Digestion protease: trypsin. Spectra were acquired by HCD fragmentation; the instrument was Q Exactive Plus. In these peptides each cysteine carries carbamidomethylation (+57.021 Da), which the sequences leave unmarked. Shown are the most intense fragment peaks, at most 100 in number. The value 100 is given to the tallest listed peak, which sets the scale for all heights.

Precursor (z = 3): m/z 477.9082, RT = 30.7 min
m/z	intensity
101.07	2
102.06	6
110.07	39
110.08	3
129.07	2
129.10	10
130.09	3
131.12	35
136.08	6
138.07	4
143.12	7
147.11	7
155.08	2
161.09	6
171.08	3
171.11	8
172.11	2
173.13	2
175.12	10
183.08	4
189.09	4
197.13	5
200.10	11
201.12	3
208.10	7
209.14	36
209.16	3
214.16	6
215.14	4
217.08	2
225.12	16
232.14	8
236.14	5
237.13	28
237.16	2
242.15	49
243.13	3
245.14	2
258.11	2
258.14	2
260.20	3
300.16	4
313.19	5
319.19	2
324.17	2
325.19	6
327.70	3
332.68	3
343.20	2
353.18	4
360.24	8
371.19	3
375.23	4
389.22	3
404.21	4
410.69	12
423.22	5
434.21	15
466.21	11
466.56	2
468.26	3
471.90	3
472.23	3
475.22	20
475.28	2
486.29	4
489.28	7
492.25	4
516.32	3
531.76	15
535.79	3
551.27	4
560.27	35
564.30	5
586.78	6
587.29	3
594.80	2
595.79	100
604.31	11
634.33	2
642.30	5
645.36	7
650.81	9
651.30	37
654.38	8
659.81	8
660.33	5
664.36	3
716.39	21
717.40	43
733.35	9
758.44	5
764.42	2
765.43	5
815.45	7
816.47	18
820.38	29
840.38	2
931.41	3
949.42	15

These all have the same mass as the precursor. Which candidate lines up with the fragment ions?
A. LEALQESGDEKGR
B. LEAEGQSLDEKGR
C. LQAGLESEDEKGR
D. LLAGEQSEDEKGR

C, that is, LQAGLESEDEKGR. Tally of matched b and y ions: 8 for A, 9 for B, 17 for C and 10 for D.

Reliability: 0.99
Peak identities: 175.12 [y1+], 232.14 [y2+], 360.24 [y3+], 489.28 [y4+], 245.14 [y4++], 604.31 [y5+], 733.35 [y6+], 820.38 [y7+], 410.69 [y7++], 949.42 [y8+], 475.22 [y8++], 531.76 [y9++], 560.27 [y10++], 595.79 [y11++], 659.81 [y12++], 242.15 [b2+], 313.19 [b3+], 172.11 [y3-NH3++], 236.14 [y4-H2O++], 931.41 [y8-H2O+], 466.21 [y8-H2O++], 551.27 [y10-H2O++], 586.78 [y11-H2O++], 650.81 [y12-H2O++], 651.30 [y12-NH3++], 225.12 [b2-NH3+], 353.18 [b4-NH3+], 214.16 [a2+], 471.90 [precursor-H2O+++], 472.23 [precursor-NH3+++], 129.07 [int(AG)], 143.12 [int(GL-CO)], 171.11 [int(GL)], 189.09 [int(ES-CO)], 200.10 [int(QA)], 215.14 [int(LE-CO)], 217.08 [int(ES)], 243.13 [int(LE)], 258.14 [int(EK)], 300.16 [int(GLE)], 371.19 [int(AGLE)], 101.07 [imm Q], 102.06 [imm E]